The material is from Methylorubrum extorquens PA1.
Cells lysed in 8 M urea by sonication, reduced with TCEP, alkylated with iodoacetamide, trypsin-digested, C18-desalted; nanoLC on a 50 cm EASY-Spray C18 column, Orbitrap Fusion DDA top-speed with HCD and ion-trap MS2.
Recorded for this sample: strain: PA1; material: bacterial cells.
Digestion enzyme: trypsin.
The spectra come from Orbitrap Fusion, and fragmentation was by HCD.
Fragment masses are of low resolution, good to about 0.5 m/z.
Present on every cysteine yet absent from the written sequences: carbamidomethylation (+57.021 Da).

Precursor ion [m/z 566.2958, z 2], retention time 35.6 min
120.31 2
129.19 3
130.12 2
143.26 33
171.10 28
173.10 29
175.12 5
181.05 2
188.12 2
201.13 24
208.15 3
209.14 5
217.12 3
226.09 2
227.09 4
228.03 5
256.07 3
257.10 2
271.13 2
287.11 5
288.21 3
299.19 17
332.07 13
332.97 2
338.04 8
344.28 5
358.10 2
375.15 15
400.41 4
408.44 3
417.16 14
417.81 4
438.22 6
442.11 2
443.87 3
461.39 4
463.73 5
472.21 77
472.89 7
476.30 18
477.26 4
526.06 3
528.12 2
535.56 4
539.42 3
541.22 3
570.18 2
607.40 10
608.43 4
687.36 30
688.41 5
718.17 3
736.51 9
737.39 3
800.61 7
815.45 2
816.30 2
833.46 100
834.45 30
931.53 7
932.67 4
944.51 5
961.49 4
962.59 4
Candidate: AVQPEMTSIR - 0.99
Modifications: none
Molecular formula: C47H82N14O16S
Error: +1.5 ppm
Explained intensity: 60%
Backbone bonds with an ion: 8 of 9
Protein match: Membrane protein insertase YidC (yidC, A9W590)
Observed mass: 1130.577 Da
Order taken from the database: A1-V2
Peak identities: 143.26 is a2 | 171.10 is b2 | 175.12 is y1 | 288.21 is y2 | 299.19 is b3 | 375.15 is y3 | 417.16 is y7^2 | 472.21 is y8-H2O^2 | 476.30 is y4 | 477.26 is y4+i | 607.40 is y5 | 608.43 is y5+i | 736.51 is y6 | 737.39 is y6+i | 815.45 is y7-H2O | 833.46 is y7 | 834.45 is y7+i | 944.51 is y8-NH3 | 961.49 is y8